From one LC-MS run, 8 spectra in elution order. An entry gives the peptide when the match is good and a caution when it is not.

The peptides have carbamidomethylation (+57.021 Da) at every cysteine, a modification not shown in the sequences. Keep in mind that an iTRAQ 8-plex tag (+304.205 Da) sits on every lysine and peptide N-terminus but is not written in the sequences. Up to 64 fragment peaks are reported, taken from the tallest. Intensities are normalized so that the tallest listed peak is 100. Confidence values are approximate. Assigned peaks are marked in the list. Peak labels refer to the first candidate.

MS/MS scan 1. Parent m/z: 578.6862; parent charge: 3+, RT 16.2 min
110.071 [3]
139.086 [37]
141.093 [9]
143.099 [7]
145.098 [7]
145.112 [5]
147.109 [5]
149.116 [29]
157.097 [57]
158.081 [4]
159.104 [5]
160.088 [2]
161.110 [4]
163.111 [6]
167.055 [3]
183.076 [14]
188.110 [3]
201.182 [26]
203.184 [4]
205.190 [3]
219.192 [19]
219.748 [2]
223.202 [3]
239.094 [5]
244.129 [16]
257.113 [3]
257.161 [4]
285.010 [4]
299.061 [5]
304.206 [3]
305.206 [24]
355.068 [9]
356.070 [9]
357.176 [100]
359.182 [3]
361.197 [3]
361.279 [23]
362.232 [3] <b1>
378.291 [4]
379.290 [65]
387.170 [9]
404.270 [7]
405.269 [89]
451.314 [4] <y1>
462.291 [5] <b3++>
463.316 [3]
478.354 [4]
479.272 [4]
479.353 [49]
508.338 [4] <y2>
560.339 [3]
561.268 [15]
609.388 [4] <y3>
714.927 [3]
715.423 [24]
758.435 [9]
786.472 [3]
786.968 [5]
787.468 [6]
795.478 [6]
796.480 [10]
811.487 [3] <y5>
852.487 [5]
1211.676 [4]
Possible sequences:
- GKETTTGK	likely
Measured neutral mass: 1733.037 Da

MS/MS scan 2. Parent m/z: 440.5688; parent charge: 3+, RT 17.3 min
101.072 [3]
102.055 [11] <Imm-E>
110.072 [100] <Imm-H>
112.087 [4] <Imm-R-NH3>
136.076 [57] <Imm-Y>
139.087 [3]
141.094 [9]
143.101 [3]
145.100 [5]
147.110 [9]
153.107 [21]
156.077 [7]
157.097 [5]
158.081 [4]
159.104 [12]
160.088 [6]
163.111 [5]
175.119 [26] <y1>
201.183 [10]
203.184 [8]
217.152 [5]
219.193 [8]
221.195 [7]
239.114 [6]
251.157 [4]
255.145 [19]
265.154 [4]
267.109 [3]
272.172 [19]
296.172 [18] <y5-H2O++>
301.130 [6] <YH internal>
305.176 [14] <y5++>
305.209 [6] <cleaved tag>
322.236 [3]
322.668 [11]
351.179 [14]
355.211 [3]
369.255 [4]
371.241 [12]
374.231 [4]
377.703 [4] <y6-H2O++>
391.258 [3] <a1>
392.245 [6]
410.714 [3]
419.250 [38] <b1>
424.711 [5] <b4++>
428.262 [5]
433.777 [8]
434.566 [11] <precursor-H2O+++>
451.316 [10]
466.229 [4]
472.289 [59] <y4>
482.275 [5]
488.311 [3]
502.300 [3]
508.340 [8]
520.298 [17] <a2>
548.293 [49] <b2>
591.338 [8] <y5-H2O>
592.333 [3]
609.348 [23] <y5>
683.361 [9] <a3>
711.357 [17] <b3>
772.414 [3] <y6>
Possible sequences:
- NEYHIPSR	unlikely
- NEYHISPR	unlikely
These differ by one swap of neighbours.
Measured neutral mass: 1318.685 Da

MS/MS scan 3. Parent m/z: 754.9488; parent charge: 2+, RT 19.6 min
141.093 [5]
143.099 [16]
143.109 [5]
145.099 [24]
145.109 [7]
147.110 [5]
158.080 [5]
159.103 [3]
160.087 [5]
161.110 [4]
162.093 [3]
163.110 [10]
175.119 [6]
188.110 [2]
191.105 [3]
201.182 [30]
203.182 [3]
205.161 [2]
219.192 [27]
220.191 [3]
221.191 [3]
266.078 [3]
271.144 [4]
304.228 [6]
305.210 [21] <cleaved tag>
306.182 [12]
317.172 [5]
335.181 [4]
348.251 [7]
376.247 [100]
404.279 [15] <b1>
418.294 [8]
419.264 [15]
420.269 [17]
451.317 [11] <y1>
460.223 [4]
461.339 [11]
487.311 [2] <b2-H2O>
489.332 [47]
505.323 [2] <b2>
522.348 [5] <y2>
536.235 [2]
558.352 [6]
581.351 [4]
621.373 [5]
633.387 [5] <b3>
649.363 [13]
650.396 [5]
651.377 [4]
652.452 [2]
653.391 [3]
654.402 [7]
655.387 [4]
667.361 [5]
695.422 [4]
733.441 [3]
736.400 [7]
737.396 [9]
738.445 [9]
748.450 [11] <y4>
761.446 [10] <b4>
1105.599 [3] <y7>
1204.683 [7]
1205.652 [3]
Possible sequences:
- VTQQPEAK	likely
Measured neutral mass: 1507.883 Da

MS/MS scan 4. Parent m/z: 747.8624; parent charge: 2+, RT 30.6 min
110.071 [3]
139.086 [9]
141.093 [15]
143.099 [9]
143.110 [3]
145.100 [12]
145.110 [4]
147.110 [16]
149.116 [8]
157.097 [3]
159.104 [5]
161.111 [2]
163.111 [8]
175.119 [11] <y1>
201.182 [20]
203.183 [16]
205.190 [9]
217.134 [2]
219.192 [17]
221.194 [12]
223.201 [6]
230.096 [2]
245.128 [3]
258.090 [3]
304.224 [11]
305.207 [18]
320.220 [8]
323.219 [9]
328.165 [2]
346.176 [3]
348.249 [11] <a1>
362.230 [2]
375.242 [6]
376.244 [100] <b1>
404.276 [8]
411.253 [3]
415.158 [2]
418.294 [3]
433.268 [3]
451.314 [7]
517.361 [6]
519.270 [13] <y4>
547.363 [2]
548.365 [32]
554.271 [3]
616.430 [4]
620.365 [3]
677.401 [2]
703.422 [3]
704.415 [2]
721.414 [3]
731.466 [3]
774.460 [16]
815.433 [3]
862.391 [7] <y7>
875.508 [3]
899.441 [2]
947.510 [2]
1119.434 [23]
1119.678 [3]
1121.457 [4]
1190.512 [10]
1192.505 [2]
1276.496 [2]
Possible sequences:
- APCPMDCAIR	possible
Measured neutral mass: 1493.710 Da

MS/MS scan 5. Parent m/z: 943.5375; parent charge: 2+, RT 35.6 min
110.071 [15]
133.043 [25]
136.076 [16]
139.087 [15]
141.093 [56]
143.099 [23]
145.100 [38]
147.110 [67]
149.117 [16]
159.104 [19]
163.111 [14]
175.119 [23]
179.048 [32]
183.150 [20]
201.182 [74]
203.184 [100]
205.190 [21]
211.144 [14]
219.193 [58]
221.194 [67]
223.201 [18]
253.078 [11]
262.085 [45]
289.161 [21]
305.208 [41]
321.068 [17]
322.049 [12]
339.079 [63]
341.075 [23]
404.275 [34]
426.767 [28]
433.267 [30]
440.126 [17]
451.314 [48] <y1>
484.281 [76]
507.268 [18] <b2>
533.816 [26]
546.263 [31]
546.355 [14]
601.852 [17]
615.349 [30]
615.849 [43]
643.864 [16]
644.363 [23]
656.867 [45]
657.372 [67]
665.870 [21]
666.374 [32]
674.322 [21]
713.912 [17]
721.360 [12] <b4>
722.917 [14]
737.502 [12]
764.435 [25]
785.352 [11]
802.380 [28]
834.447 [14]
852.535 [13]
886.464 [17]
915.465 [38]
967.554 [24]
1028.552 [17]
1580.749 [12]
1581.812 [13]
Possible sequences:
- SDVDSVVQTSIK	unlikely
- QRRPSGTRPSQRR	unlikely
The fragments do not clearly separate these candidates.
Measured neutral mass: 1885.060 Da

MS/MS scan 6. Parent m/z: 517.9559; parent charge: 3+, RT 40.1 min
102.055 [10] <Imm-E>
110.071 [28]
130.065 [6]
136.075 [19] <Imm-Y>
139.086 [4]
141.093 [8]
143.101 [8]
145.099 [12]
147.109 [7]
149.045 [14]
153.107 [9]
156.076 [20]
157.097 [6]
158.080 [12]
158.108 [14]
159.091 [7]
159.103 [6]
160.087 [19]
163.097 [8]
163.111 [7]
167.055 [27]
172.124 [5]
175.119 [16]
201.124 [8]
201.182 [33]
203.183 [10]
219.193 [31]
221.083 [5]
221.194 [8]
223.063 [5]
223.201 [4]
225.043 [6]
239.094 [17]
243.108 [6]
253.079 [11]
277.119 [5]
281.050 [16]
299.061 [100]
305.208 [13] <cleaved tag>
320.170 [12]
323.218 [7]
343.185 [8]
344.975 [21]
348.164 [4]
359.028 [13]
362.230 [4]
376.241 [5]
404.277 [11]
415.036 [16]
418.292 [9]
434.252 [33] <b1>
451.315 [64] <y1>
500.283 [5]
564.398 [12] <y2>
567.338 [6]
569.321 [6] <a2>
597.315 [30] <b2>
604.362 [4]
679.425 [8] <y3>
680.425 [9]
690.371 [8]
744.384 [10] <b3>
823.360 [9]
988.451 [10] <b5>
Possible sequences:
- EYFEDLK	probable
Modified residues: only the fixed ones
Precursor error: +1.1 ppm
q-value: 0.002
Measured neutral mass: 1550.846 Da
Order taken from the database: none

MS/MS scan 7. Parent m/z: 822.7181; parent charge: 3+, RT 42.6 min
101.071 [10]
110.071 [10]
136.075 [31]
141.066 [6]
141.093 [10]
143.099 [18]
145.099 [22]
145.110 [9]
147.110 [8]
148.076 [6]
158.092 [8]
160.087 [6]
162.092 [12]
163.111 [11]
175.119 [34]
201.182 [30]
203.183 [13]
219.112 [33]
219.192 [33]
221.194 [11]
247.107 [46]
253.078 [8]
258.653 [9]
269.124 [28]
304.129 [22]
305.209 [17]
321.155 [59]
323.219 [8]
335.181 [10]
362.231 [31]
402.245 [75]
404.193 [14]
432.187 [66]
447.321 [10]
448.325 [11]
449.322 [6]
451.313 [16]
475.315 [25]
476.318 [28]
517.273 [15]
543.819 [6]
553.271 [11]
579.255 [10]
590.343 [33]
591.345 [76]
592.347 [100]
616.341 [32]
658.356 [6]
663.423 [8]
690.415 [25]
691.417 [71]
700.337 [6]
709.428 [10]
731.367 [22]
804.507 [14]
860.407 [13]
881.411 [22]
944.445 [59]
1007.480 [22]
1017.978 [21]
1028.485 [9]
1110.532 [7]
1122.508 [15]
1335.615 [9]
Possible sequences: unassigned
Measured neutral mass: 2465.132 Da

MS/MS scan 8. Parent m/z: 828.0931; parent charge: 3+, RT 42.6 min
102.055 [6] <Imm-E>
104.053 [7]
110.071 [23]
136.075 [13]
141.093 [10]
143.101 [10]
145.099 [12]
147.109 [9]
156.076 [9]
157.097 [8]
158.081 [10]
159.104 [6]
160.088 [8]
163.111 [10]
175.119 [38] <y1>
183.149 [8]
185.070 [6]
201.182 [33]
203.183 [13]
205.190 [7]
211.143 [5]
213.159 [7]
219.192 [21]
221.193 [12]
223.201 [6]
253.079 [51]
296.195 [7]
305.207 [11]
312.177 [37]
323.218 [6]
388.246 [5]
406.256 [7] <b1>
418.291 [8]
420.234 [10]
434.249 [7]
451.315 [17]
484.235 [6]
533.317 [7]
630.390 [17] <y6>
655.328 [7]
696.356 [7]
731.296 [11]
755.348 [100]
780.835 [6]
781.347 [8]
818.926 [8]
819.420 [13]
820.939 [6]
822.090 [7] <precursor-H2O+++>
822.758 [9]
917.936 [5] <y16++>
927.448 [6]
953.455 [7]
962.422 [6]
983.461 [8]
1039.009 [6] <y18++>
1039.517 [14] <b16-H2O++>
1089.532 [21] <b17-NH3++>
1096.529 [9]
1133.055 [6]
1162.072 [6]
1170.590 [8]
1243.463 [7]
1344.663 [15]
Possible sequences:
- TLEENEIGFERDDVSGVIR	possible
Measured neutral mass: 2481.257 Da

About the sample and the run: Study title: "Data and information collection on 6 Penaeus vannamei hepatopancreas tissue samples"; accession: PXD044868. Origin (species): Penaeus vannamei. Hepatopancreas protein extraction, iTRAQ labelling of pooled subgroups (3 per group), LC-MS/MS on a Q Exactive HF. Sample conditions: material: hepatopancreas; treatment: white spot syndrome virus infection; time: 12 h post infection. The peptides come from proteins digested with trypsin. Spectra from Q Exactive HF.